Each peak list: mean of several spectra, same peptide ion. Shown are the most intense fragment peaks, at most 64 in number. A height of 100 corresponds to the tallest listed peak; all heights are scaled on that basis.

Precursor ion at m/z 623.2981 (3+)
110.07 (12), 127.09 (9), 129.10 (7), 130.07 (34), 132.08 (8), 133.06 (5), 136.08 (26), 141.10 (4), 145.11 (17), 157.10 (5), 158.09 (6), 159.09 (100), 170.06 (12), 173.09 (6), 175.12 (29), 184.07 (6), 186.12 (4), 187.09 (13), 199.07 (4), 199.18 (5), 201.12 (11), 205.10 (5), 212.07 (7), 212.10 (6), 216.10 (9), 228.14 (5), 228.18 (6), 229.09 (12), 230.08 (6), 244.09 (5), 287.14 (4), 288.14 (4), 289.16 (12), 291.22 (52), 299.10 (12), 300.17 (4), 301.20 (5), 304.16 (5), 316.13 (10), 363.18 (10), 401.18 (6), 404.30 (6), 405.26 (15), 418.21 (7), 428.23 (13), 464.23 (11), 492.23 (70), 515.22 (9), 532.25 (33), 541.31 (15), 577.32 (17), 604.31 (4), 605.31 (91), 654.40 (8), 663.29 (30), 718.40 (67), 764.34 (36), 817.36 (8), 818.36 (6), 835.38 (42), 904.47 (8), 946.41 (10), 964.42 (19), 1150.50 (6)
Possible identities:
  [+144.1021]-AM[+15.9949]EIIWEATMNNER (99%)
Molecular formula: C76[13C]3H126N21[15N]O26S2
Bonds covered: 12 of 13
Residues the ladder does not order: A1-M2
Annotation:
159.09 → imm(W)
605.31 → b4+
492.23 → b3+
718.40 → b5+
835.38 → y7+
764.34 → y6+
532.25 → y4+
663.29 → y5+
175.12 → y1+
964.42 → y8+
145.11 → intact tag
577.32 → a4+
541.31 → b4-CH4SO+
428.23 → b3-CH4SO+
229.09 → int NN
464.23 → a3+
363.18 → b2+
946.41 → y8-H2O+
316.13 → int WE
515.22 → y4-NH3+
216.10 → int NE-CO
817.36 → y7-H2O+
654.40 → b5-CH4SO+
904.47 → b6+
418.21 → y3+
173.09 → int AT
818.36 → y7-NH3+
1150.50 → y9+
158.09 → y1-NH3+
401.18 → y3-NH3+
244.09 → int NE
304.16 → y2+
300.17 → int IW
288.14 → int WE-CO
287.14 → y2-NH3+

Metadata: Taxon: Plasmodium falciparum. Spectra were acquired by HCD fragmentation.